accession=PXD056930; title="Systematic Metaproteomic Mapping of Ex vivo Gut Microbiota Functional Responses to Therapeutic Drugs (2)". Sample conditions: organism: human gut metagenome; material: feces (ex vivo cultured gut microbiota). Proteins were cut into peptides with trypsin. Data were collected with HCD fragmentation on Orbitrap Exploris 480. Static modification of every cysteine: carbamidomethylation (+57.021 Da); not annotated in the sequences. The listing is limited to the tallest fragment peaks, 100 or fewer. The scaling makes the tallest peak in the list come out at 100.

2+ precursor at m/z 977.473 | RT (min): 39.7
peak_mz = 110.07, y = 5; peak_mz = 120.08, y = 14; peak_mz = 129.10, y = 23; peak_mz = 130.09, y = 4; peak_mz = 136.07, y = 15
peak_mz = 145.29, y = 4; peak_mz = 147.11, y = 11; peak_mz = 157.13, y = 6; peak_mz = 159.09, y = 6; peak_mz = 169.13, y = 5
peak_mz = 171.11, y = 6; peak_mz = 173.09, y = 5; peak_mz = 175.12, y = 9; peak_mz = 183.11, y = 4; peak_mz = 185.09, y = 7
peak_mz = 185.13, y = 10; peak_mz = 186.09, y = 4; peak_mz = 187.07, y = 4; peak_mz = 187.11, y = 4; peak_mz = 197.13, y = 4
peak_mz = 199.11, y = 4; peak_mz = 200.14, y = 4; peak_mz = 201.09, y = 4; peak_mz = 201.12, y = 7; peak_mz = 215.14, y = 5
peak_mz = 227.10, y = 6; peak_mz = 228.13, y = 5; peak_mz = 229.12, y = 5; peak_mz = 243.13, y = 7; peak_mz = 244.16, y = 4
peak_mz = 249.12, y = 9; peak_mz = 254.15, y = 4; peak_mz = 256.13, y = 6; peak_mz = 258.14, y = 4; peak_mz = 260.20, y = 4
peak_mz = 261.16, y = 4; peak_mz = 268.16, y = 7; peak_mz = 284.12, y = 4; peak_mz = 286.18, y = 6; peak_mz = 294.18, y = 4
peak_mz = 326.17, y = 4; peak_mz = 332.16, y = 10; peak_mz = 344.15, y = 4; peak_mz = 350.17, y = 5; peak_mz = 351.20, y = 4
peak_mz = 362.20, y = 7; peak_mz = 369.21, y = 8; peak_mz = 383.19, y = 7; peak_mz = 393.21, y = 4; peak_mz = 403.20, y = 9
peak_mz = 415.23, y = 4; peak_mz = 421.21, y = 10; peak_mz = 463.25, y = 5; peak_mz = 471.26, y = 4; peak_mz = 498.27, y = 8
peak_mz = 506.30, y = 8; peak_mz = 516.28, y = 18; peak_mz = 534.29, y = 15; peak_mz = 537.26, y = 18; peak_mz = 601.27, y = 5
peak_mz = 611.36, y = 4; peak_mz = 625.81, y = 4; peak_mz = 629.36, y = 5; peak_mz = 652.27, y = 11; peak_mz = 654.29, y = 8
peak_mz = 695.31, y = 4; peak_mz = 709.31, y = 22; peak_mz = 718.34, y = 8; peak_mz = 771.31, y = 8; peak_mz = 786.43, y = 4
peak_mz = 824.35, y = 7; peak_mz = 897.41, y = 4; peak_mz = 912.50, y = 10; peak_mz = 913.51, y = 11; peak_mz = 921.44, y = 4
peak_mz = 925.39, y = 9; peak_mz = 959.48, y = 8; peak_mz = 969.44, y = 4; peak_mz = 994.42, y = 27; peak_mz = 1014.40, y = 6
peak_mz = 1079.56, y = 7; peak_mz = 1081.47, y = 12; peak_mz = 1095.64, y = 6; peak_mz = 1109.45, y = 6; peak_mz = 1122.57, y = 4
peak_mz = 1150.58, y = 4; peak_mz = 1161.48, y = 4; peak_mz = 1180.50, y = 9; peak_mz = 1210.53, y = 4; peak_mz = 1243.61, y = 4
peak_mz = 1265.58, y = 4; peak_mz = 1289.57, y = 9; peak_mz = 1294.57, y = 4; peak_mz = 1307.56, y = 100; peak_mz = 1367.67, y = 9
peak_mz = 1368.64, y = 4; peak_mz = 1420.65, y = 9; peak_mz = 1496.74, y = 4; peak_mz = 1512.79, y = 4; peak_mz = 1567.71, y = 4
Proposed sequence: IATTFIPEGVTDGN[+0.9840]GGEFK
ID confidence: 98%
Other candidates: none close
PTMs: deamidation on N14
Elemental formula: C87H132N20O31
Theoretical neutral mass: 1952.9367 Da
Share of listed intensity explained: 54%
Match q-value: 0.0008
Stretches of unproven order: I1-A2, G9-V10, G13-N14, G15-E17
Interpreted peaks:
1307.56 y(13)
129.10 y(1)-H2O
709.31 y(7)
516.28 b(5)-H2O
537.26 y(5)
534.29 b(5)
120.08 Imm-F
1081.47 y(11)
147.11 y(1)
185.13 b(2)
421.21 internal ATTF
332.16 internal TTF-H2O
249.12 internal TF
925.39 y(9)
1289.57 y(13)-H2O
1420.65 y(14)
369.21 b(4)-H2O
654.29 y(13)++
362.20 internal TFI
383.19 internal PEGV
824.35 y(8)
201.12 internal VT
268.16 b(3)-H2O
227.10 internal PE
157.13 a(2)
286.18 b(3)
350.17 internal TTF
629.36 b(6)-H2O
173.09 internal AT
463.25 internal TTFI
284.12 internal PEG
183.11 internal VT-H2O
130.09 y(1)-NH3
187.07 internal EG
1210.53 y(12)
1567.71 y(15)
261.16 internal FI
294.18 y(2)
199.11 internal PE-CO
258.14 internal GVT